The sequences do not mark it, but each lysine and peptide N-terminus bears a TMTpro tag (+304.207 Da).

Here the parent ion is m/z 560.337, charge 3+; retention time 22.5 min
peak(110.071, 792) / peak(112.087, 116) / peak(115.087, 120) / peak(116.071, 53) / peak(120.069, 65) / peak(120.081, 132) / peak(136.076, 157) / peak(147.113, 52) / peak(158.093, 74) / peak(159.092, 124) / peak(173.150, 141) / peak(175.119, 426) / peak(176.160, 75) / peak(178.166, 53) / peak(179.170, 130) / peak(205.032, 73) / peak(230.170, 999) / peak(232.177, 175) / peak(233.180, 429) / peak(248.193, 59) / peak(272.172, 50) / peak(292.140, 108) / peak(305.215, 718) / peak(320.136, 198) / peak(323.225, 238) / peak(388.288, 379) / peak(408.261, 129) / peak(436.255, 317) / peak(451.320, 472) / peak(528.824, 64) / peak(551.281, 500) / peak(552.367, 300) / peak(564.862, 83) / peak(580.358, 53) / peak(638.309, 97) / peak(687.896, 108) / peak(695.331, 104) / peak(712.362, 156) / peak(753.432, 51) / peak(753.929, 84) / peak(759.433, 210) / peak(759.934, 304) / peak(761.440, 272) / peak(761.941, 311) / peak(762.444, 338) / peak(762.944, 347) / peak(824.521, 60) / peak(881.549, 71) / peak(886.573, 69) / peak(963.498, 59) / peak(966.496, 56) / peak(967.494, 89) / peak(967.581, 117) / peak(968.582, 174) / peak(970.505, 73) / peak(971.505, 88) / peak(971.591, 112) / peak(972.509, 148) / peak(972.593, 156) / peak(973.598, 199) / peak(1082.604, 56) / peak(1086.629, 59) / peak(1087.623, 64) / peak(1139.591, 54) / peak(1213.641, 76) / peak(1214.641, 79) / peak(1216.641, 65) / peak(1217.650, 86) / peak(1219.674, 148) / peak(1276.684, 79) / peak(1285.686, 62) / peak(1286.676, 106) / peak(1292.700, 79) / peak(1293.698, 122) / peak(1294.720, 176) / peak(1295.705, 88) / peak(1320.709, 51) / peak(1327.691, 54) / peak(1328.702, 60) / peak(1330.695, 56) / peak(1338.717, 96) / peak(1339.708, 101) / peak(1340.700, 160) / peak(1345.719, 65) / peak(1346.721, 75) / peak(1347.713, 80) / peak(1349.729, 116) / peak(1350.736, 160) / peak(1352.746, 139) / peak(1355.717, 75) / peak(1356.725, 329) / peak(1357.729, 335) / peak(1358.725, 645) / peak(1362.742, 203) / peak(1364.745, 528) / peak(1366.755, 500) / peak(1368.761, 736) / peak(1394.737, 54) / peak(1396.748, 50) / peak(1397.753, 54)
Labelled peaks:
* 305.215 = tag ion
* 408.261 = a1
* 436.255 = b1
* 451.320 = y1
* 551.281 = b2
* 552.367 = y2
* 564.862 = y5²⁺
* 638.309 = b3
* 695.331 = b4
Call: MDSGKTK
Conf.: strong
Runners-up: none in contention
Elemental formula: C54[13C]21H130N12[15N]6O21S | Monoisotopic mass: 1677.9905 Da | Cleavages seen: 6 of 6 | Protein: Ribosome biogenesis protein BRX1 homolog (BRIX1, Q8TDN6) | Protein positions: 347-353 | Species: Homo sapiens | Observed mass: 1677.989 Da

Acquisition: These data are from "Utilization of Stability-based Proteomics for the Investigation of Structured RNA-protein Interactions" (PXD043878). Biological source: Homo sapiens. Sample conditions: strain: LNCaP; material: nuclear lysate. The protease used was trypsin. Instrument = Orbitrap Exploris 480; fragmentation = HCD.